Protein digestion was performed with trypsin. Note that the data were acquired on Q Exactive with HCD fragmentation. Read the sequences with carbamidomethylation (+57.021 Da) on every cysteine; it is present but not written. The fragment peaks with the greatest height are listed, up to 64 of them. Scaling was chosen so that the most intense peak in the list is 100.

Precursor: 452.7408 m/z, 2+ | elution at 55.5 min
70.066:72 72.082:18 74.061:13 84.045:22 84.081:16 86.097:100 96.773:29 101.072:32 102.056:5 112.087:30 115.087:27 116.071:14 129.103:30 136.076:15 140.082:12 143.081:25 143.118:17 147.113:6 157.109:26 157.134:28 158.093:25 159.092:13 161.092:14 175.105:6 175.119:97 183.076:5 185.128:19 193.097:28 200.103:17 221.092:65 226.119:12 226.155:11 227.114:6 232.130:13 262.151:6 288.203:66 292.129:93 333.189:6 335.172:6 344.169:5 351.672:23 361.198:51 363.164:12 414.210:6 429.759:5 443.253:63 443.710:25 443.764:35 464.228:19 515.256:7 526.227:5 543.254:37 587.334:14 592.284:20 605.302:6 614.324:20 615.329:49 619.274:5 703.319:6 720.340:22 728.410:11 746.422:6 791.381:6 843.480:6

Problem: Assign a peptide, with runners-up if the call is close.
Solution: LAQQMASR
Match confidence: 0.99
Next best: none found

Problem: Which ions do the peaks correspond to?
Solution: 84.045 Imm-Q-17, 86.097 Imm-L/I, 101.072 Imm-Q, 112.087 Imm-R-17, 157.109 y1-18, 157.134 a2, 158.093 y1-17, 175.119 y1, 185.128 b2, 262.151 y2, 333.189 y3, 351.672 y6-18^2, 464.228 y4, 592.284 y5, 703.319 y6-17, 720.340 y6, 791.381 y7

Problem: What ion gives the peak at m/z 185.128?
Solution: The peak at m/z 185.128 is the ion b2, which here means the first 2 residues (LA), charge 1+.

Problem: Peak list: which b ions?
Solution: b2.

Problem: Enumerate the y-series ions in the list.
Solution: y1, y2, y3, y4, y5, y6 and y7.

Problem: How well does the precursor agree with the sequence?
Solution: The calculated value is m/z 452.7371, and the resulting error is +8.2 ppm.